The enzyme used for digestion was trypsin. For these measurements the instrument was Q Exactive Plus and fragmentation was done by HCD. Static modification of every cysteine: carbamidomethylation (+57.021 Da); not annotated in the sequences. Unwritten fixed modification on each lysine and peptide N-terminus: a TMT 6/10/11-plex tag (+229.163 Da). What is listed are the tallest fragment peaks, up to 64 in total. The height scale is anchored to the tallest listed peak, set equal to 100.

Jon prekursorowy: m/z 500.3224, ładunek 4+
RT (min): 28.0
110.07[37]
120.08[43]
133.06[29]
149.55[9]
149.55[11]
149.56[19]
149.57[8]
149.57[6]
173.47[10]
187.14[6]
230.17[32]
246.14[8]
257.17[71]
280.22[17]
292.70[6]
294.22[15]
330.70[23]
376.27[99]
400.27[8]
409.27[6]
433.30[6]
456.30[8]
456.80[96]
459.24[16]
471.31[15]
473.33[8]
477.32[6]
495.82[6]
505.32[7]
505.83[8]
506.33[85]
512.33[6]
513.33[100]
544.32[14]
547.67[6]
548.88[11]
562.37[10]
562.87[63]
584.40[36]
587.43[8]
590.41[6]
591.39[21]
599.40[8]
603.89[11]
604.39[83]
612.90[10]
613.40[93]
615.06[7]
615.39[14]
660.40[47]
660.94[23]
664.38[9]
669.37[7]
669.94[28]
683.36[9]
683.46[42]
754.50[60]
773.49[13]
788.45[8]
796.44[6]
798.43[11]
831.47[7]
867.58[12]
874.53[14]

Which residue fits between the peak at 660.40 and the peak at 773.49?
The residue matching the gap of 113.09 is leucine or isoleucine (L/I), residue mass 113.08.

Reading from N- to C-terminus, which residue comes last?
Lysine (K).

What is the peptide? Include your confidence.
KPLDVITLFHK
ID confidence: near certain

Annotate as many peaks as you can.
y2: 513.33
y1: 376.27
b4++: 456.80
b7++: 613.40
b5++: 506.33
b7-H2O++: 604.39
y2++: 257.17
b6++: 562.87
y3: 660.40
immonium F: 120.08
immonium H: 110.07
tag ion: 230.17
b8++: 669.94
b8-H2O++: 660.94
y3++: 330.70
b1++: 294.22
y5: 874.53
y4: 773.49
b1: 587.43
parent-H2O++++: 495.82

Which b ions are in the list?
b1, b4, b5, b6, b7 and b8.